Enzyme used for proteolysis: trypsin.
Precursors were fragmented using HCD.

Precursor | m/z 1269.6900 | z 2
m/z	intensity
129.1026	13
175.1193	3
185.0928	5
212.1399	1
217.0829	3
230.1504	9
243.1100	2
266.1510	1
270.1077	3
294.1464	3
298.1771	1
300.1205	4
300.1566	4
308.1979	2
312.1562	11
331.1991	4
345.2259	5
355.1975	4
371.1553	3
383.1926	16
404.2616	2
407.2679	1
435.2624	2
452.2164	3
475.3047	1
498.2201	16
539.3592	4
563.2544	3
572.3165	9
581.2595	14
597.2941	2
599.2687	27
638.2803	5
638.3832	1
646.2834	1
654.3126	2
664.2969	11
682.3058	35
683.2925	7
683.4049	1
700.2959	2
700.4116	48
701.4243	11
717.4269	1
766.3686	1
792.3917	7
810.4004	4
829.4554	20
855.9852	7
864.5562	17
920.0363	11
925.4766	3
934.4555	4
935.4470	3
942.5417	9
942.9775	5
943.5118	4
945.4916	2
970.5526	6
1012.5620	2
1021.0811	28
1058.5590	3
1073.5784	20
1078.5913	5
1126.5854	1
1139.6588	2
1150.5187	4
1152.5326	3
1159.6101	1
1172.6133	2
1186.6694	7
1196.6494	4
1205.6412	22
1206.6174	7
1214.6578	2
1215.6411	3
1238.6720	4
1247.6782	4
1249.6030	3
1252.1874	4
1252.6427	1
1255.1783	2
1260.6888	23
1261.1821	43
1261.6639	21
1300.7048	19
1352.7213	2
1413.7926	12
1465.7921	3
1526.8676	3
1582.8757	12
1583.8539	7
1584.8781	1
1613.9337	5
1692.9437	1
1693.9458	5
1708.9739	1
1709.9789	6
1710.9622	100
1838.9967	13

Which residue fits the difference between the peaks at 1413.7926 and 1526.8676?
The spacing of 113.0750 matches leucine or isoleucine (L/I), whose residue mass is 113.0841.

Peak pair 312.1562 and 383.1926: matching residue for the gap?
A gap of 71.0364 fits alanine (A), residue mass 71.0371.

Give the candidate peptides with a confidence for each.
(-17.03)-QSLADTTKPSLINIMIEPQATRK (confidence 0.99)

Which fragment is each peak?
y3 = 404.2616, y4 = 475.3047, y6 = 700.4116, y7 = 829.4554, y8 = 942.5417, y9 = 1073.5784, y10 = 1186.6694, y11 = 1300.7048, y12 = 1413.7926, y13 = 1526.8676, y14 = 1613.9337, y15 = 1710.9622, y15++ = 855.9852, y16++ = 920.0363, y17++ = 970.5526, y18++ = 1021.0811, y19++ = 1078.5913, b3 = 312.1562, b4 = 383.1926, b5 = 498.2201, b6 = 599.2687, b9 = 925.4766, b12 = 1238.6720, b13 = 1352.7213, b14 = 1465.7921, b22++ = 1196.6494, y1-H2O = 129.1026, y15-H2O = 1692.9437, y15-NH3 = 1693.9458, y18-NH3++ = 1012.5620, y22-NH3++ = 1205.6412, b3-H2O = 294.1464, b6-H2O = 581.2595, b7-H2O = 682.3058, b7-NH3 = 683.2925, b8-H2O = 810.4004, a4 = 355.1975, p-H2O++ = 1260.6888, p-NH3++ = 1261.1821, int(PS) = 185.0928, int(TK-H2O) = 212.1399, int(DT) = 217.0829, int(TK) = 230.1504, int(PSL) = 298.1771, int(LAD) = 300.1566, int(TTK) = 331.1991

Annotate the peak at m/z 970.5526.
It is y17++ at m/z 970.5526: the last 17 residues (TKPSLINIMIEPQATRK), charge 2+.

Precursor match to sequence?
Computed m/z 1269.6834, giving +5.2 ppm error.

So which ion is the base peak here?
m/z 1710.9622 is labelled y15, which refers to the last 15 residues (PSLINIMIEPQATRK), charge 1+.